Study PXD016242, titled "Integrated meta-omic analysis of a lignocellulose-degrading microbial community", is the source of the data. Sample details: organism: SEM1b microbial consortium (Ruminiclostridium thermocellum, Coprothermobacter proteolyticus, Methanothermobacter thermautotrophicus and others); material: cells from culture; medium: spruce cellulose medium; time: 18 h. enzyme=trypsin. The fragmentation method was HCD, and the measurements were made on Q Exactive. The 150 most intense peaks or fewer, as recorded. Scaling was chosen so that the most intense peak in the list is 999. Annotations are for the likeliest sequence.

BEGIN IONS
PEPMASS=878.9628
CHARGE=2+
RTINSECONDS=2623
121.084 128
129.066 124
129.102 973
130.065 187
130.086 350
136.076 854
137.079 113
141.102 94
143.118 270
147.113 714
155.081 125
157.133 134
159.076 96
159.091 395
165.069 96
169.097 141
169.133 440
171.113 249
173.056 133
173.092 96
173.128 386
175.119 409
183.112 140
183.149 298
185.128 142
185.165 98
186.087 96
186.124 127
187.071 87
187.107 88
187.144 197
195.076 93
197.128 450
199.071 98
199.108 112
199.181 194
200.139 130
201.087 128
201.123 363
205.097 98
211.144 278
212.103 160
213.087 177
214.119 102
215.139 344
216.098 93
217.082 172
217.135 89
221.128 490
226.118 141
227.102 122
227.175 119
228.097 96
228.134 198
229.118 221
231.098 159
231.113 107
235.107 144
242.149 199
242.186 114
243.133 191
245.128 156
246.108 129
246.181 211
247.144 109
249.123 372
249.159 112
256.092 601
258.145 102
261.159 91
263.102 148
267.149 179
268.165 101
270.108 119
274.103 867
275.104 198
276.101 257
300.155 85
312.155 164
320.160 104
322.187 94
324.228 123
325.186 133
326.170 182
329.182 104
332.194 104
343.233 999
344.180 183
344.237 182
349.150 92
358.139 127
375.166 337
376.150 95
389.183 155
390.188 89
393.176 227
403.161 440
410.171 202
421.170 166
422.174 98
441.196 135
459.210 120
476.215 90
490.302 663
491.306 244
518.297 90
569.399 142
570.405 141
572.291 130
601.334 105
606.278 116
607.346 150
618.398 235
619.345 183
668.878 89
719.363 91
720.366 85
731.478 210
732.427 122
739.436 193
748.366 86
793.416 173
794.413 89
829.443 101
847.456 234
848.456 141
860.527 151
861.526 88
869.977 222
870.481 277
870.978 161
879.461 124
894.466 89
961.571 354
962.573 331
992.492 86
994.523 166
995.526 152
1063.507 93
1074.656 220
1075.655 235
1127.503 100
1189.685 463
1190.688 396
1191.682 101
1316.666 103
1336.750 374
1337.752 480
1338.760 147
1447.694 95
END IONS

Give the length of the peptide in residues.
A total of 15 residues.

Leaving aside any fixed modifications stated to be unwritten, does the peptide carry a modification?
None.

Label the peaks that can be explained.
147.113 y1, 246.181 y2, 343.233 y3, 490.302 y4, 618.398 y5, 731.478 y6, 860.527 y7, 961.571 y8, 1074.656 y9, 1189.685 y10, 1336.750 y11, 668.878 y11++, 173.056 b2, 274.103 b3, 421.170 b4, 129.102 y1-H2O, 130.086 y1-NH3, 256.092 b3-H2O, 403.161 b4-H2O, 246.108 a3, 393.176 a4, 326.170 int(LTE-H2O), 344.180 int(LTE), 410.171 int(FFD), 459.210 int(DLTE), 518.297 int(ELKF), 275.104 b3 isotope, 344.237 y3 isotope, 422.174 b4 isotope, 491.306 y4 isotope, 861.526 y7 isotope, 962.573 y8 isotope, 1075.655 y9 isotope, 1190.688 y10 isotope, 1191.682 y10 2nd isotope, 1337.752 y11 isotope, 1338.760 y11 2nd isotope

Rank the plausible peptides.
GDTFFDLTELKFPVK
Confidence: confident, 99%
Also possible: none

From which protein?
DNA sulfur modification protein DndB (Cthe_1151, A3DEK4, Acetivibrio thermocellus), residues 131 to 145.

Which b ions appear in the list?
b2, b3 and b4.

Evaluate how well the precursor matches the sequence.
Referenced to the computed m/z of 878.9614, the error is +1.5 ppm.